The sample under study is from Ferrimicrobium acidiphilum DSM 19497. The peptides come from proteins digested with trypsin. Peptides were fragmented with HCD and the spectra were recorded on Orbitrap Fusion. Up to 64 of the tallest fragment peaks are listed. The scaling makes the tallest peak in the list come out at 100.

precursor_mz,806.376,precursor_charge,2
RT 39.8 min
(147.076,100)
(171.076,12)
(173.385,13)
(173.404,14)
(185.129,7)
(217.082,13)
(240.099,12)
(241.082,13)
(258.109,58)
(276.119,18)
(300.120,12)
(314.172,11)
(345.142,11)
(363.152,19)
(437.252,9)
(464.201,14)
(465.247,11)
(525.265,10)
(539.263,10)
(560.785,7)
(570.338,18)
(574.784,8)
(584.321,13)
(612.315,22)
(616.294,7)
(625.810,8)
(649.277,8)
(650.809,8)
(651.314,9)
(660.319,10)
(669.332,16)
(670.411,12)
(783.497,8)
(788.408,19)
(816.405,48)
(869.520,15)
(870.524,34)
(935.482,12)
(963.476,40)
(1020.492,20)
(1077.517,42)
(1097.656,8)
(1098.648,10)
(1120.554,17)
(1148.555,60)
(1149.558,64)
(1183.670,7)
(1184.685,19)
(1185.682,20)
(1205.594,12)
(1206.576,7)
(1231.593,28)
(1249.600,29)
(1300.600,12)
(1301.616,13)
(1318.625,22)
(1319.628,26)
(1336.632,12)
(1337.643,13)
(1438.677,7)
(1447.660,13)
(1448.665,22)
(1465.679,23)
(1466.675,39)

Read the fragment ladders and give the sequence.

The neutral mass is 1610.737 Da for the 2+ precursor at m/z 806.376.

The y series goes from the C-terminus, and its starting value is water plus a proton (19.018):
y1 147.076: +128.058 = Q
y2 276.119: +129.043 = E
y3 363.152: +87.033 = S
y4 464.201: +101.049 = T
y(n) 649.277: +185.076 = a gap (could be A + N, or G + Q, in either order)
MH+ minus the last y ion: 962.47 = an unresolved gap

Reading from the N-terminal end, the b series starts at a proton (1.007):
b(n) 465.247: +464.240 = an unresolved gap
b(n) 612.315: +147.068 = F
b(n) 669.332: +57.017 = G
b(n) 816.405: +147.073 = F
b(n) 963.476: +147.071 = F
b(n) 1020.492: +57.016 = G
b(n) 1077.517: +57.025 = G
b(n) 1148.555: +71.038 = A
b(n) 1249.600: +101.045 = T
b(n) 1336.632: +87.032 = S
b(n) 1465.679: +129.047 = E
From the last b ion to the whole peptide (MH+, less water): 128.06 = Q

These singly charged ions give only part of the sequence: [gap 464.240]FGFFGGATSEQ.

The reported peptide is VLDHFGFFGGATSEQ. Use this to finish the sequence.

- VLDH: calculated 464.238, observed 464.240
Whole peptide: calculated 1610.737 Da, measured 1610.737.

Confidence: high
Peaks accounted for: {"147.076": "y1", "1149.558": "b11 13C", "1148.555": "b11", "258.109": "y2-H2O", "816.405": "b7", "1077.517": "b10", "963.476": "b8", "1466.675": "b14 13C", "1249.600": "b12", "1231.593": "b12-H2O", "1319.628": "b13-H2O 13C", "1465.679": "b14", "612.315": "b5", "1318.625": "b13-H2O", "1448.665": "b14-H2O 13C", "1020.492": "b9", "363.152": "y3", "788.408": "a7", "276.119": "y2", "1120.554": "a11", "669.332": "b6", "464.201": "y4", "1337.643": "b13 13C", "1447.660": "b14-H2O", "217.082": "int(SE)", "584.321": "a5", "1336.632": "b13", "935.482": "a8", "345.142": "y3-H2O", "465.247": "b4", "539.263": "b10^2", "437.252": "a4", "649.277": "y7", "574.784": "b11^2", "616.294": "b12-H2O^2"}